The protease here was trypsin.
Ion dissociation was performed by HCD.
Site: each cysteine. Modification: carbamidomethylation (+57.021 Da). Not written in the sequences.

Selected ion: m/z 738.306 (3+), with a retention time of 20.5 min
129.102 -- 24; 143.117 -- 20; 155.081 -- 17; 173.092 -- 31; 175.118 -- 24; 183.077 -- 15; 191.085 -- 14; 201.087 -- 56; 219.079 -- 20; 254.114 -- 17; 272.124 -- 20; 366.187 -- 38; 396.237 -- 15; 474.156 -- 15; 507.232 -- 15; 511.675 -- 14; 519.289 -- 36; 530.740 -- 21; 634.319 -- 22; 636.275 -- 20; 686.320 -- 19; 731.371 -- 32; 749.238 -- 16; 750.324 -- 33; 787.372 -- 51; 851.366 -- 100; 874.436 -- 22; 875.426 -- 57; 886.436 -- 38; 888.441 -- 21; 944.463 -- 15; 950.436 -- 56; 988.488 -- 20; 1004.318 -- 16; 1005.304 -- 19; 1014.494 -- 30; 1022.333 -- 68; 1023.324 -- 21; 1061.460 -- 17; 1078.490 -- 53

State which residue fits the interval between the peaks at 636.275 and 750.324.
Peak-to-peak difference 114.049; matches asparagine (N), residue mass 114.043.

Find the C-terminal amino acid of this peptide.
R, arginine.

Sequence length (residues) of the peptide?
Peptide length = 20 residues.

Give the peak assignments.
175.118 y1 +R | 507.232 y4 +M[Oxidation]AN | 636.275 y5 +E | 750.324 y6 +N | 851.366 y7 +T | 950.436 y8 +V | 1078.490 y9 +Q | 219.079 b2 +M[Oxidation]A | 749.238 b7 | 1022.333 b10 +SEG | 686.320 y6-CH4SO | 787.372 y7-CH4SO | 886.436 y8-CH4SO | 1014.494 y9-CH4SO | 1061.460 y9-NH3 | 530.740 y9-H2O++ | 155.081 b2-CH4SO | 1004.318 b10-H2O | 1005.304 b10-NH3 | 191.085 a2

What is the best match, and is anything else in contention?
M[Oxidation]ANADDDSEGIQVTNEM[Oxidation]ANR (99%)

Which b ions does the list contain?
b2, b7 and b10.

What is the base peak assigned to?
What appears at m/z 851.366 is y7, namely the last 7 residues (TNEMANR), charge 1+.